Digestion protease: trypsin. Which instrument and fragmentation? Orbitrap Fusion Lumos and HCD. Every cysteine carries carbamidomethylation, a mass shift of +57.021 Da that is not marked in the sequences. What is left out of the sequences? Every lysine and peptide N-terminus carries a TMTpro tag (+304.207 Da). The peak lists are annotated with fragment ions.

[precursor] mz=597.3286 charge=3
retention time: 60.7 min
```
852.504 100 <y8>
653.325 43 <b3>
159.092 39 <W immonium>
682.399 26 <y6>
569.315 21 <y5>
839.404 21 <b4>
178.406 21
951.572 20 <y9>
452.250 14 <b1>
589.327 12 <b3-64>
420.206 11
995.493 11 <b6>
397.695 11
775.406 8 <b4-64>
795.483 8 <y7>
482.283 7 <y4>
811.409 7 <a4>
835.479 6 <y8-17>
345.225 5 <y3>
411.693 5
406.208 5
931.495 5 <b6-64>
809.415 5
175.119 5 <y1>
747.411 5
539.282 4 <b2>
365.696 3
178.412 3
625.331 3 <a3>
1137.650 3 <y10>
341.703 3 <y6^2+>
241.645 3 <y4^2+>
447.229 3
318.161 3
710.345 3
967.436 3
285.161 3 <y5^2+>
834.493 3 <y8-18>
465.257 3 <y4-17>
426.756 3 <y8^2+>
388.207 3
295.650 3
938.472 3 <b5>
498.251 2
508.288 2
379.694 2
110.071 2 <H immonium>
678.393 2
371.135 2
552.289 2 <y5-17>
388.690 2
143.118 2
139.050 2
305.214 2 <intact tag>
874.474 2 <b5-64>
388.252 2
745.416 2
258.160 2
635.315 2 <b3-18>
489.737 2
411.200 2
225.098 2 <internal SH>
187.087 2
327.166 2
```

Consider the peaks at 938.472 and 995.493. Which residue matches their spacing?
The gap comes to 57.021. The residue that fits is glycine (G), residue mass 57.021.

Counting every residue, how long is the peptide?
Peptide length = 13 residues.

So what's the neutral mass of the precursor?
1788.964 Da, where the mass equals 3 times (m/z − 1.00728).

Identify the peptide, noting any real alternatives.
M(ox)SNWVGILSHGLR (prob. 99%)

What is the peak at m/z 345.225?
The signal at m/z 345.225 corresponds to y3, namely the last 3 residues (GLR), charge 1+.

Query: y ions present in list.
y1, y3, y4, y5, y6, y7, y8, y9 and y10.